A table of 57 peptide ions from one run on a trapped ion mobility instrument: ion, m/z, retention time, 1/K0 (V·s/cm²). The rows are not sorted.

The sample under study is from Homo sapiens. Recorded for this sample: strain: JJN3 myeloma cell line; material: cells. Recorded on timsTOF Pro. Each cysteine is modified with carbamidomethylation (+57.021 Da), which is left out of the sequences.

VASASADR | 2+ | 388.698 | 14.9 min | 0.745
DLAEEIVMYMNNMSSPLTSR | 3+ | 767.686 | 117.4 min | 0.909
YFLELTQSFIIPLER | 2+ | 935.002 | 112.3 min | 1.146
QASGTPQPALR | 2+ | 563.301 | 46.5 min | 0.890
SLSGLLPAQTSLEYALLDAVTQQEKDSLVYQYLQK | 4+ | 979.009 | 116.8 min | 1.136
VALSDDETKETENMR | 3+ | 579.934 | 47.3 min | 0.856
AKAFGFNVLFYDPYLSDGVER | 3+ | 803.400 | 106.8 min | 0.938
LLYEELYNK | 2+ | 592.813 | 73.1 min | 0.904
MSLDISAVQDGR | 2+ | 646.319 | 71.6 min | 0.925
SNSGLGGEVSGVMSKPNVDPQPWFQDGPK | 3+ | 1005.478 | 91.2 min | 1.008
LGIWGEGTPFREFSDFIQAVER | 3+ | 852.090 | 115.7 min | 0.942
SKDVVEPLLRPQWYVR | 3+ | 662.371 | 81.2 min | 0.930
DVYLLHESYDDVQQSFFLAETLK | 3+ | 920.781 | 110.0 min | 1.104
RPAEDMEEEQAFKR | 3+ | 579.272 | 40.1 min | 0.842
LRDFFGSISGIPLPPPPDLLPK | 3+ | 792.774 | 109.4 min | 0.921
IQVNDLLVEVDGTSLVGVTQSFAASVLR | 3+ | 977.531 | 118.8 min | 1.202
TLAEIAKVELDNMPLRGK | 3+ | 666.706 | 89.7 min | 0.917
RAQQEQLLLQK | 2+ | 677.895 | 40.3 min | 0.971
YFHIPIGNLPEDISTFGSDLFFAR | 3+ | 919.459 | 115.6 min | 1.042
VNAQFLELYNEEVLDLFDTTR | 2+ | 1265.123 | 114.9 min | 1.326
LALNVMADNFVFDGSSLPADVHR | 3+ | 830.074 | 102.8 min | 1.040
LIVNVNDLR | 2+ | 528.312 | 73.0 min | 0.860
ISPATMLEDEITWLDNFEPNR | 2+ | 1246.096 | 118.7 min | 1.288
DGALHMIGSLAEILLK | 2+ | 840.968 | 113.9 min | 1.092
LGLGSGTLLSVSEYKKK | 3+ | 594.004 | 83.4 min | 0.888
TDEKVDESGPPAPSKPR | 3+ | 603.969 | 33.1 min | 0.808
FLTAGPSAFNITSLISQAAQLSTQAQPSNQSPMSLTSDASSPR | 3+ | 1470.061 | 115.8 min | 1.345
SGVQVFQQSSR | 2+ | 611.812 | 44.1 min | 0.883
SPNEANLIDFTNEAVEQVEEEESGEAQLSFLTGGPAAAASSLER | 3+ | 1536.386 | 117.8 min | 1.267
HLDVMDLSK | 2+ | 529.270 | 55.0 min | 0.848
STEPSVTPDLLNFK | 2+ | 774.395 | 89.4 min | 1.001
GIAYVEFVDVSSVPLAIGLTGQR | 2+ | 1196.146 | 111.6 min | 1.304
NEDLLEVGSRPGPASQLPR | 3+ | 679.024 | 72.4 min | 0.844
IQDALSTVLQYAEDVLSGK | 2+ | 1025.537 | 119.0 min | 1.206
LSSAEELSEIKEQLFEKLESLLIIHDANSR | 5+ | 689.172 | 113.2 min | 0.930
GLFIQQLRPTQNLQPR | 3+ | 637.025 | 78.5 min | 0.865
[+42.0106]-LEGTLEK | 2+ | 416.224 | 34.8 min | 0.769
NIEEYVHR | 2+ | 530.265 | 42.4 min | 0.843
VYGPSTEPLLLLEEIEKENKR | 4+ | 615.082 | 99.6 min | 0.879
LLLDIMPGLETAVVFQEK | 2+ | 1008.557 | 112.4 min | 1.196
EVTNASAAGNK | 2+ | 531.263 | 11.2 min | 0.842
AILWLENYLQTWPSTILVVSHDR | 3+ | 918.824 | 115.6 min | 1.132
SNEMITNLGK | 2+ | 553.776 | 50.5 min | 0.876
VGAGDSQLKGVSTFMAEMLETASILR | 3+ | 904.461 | 116.6 min | 1.006
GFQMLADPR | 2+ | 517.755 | 63.7 min | 0.849
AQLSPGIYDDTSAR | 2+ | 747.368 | 57.5 min | 0.982
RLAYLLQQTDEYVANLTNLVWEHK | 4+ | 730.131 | 113.0 min | 0.952
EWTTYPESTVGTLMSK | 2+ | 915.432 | 91.3 min | 1.108
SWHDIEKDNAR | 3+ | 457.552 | 33.6 min | 0.778
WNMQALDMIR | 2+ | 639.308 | 93.4 min | 0.921
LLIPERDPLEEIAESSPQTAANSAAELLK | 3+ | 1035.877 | 107.5 min | 1.052
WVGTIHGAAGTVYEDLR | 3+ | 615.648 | 78.0 min | 0.826
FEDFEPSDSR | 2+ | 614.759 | 52.8 min | 0.907
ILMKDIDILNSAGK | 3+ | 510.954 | 81.0 min | 0.798
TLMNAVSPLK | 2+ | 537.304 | 66.0 min | 0.852
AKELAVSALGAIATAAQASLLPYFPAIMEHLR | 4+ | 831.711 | 118.7 min | 1.076
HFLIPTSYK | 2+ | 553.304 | 59.6 min | 0.885